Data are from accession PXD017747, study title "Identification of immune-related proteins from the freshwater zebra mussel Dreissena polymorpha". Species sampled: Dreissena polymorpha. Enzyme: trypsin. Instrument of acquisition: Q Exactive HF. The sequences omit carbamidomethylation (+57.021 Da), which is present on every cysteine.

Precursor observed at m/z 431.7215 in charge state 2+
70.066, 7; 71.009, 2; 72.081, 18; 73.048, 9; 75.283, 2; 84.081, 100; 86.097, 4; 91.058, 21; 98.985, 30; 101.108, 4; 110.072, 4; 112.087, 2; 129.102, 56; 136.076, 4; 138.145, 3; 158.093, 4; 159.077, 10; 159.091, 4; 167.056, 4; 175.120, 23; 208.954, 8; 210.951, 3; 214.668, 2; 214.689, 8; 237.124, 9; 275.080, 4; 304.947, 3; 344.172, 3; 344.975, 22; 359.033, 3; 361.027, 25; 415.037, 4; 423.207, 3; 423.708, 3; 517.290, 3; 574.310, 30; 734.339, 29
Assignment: KCGGVWR
Assignment confidence: 0.98
Theoretical neutral mass: 861.4279 Da; Share of listed intensity explained: 49%; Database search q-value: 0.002; From protein: WSC domain-containing protein (DPMN_146492, A0A9D4FAE9); Location: 130-136; Taxon: Dreissena polymorpha; Observed mass: 861.428 Da
Interpreted peaks: 175.120: y(1); 517.290: y(4); 574.310: y(5); 734.339: y(6); 158.093: y(1)-NH3; 344.172: y(2)-NH3; 101.108: a(1); 423.207: prec-NH3++; 275.080: internal CGG; 72.081: Imm-V; 84.081: Imm-K-NH3; 112.087: Imm-R-NH3; 159.091: Imm-W; 423.708: prec-NH3++ isotope